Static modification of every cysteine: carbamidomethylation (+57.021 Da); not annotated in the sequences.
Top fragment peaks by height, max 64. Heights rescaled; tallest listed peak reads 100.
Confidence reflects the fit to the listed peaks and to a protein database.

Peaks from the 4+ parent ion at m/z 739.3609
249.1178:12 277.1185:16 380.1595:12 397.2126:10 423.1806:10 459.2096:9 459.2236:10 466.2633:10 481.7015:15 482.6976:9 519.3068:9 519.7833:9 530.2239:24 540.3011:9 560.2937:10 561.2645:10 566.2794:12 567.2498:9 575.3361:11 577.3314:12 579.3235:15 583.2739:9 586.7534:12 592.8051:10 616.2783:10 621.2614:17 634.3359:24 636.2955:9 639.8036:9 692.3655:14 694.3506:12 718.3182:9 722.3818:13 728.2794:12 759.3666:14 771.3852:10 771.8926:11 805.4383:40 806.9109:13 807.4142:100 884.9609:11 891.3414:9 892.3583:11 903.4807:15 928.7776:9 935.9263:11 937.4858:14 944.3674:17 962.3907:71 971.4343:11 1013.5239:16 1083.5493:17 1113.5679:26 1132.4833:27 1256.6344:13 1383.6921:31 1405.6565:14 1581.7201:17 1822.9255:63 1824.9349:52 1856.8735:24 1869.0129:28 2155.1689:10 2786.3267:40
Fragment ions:
mz,ion
577.3314,y(6)
692.3655,y(7)
805.4383,y(8)
1083.5493,y(10)
592.8051,y(11)(2+)
1383.6921,y(13)
771.3852,y(15)(2+)
806.9109,y(16)(2+)
1822.9255,y(18)
928.7776,y(26)(3+)
1132.4833,b(10)
560.2937,y(6)-17
771.8926,y(15)(2+) iso1
Candidate: AVAYDRDPEDPIATGQATFMLDSSAGKK
Match confidence: 0.90
Other contenders: none found
Modifications: none
Elemental formula: C127H200N34O45S
Monoisotopic mass: 2953.4128 Da
Matched intensity: 23%
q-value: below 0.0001
Protein match: PaaI-family thioesterase (CCNA_03760, A0A0H3CE86)
Precursor neutral mass: 2953.414 Da
Residues the ladder does not order: A1-V2, A3-D10, P11-I12, T14-G15, Q16-A17, F19-M20, S23-K28

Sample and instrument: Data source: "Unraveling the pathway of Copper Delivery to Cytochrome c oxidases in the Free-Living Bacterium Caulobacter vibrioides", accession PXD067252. Biological source: Caulobacter vibrioides NA1000. Conditions of this sample: strain: NA1000; material: whole cells. Enzymatic digestion was performed using trypsin. MS instrument: timsTOF Pro.